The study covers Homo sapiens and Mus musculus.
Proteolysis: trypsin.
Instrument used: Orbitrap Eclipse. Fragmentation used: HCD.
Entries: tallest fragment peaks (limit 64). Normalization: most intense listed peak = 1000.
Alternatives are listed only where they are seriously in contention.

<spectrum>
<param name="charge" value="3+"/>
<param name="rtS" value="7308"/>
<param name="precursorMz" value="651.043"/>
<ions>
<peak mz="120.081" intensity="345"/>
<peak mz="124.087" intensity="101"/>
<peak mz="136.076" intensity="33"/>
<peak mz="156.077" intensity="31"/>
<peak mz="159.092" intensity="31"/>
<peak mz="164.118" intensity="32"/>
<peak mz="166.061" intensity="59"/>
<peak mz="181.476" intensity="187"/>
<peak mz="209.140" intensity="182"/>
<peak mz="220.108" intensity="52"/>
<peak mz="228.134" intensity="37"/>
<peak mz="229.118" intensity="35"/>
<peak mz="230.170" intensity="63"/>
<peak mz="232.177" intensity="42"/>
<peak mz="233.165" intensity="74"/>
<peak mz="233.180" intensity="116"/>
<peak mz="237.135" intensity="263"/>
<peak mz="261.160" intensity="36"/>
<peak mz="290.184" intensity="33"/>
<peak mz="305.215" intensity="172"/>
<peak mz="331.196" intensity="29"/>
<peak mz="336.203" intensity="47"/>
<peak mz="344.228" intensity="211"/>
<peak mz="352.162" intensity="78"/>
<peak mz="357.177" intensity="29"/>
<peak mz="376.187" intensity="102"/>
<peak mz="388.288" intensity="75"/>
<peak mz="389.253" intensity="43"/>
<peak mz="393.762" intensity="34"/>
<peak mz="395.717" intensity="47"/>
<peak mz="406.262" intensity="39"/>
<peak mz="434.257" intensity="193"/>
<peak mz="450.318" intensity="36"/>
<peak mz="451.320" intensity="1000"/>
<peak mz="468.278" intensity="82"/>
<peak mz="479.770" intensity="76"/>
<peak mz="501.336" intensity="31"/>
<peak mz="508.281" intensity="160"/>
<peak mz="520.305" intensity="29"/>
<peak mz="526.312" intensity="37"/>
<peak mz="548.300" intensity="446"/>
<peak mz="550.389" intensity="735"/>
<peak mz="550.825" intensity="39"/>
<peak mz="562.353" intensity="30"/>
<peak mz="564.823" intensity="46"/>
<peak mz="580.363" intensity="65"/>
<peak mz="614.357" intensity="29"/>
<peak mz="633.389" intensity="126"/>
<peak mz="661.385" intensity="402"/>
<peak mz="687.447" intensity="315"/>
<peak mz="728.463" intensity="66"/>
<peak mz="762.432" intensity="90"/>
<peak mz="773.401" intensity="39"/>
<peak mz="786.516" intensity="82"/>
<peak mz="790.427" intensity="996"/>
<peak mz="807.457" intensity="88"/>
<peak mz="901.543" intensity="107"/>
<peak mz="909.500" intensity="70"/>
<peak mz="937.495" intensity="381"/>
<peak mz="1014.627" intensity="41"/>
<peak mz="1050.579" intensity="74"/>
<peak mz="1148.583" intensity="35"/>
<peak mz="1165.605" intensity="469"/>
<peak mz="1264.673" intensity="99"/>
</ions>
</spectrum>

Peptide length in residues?
Its length is 11 residues.

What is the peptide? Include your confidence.
* [TMTpro]-ENLEFIDVHVK[TMTpro]	almost certain

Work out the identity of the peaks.
120.081 is imm. F; 209.140 is internal VH-CO; 228.134 is internal NL; 229.118 is internal ID; 233.165 is internal FI-CO; 237.135 is internal VH; 261.160 is internal FI; 305.215 is cleaved tag; 336.203 is internal VHV; 344.228 is y3^2+; 352.162 is internal DVH; 357.177 is internal NLE; 376.187 is internal FID; 393.762 is y4^2+; 406.262 is a1; 434.257 is b1; 451.320 is y1; 520.305 is a2; 548.300 is b2; 550.389 is y2; 633.389 is a3; 661.385 is b3; 687.447 is y3; 762.432 is a4; 773.401 is b4-NH3; 786.516 is y4; 790.427 is b4; 901.543 is y5; 909.500 is a5; 937.495 is b5; 1014.627 is y6; 1050.579 is b6; 1148.583 is b7-NH3; 1165.605 is b7; 1264.673 is b8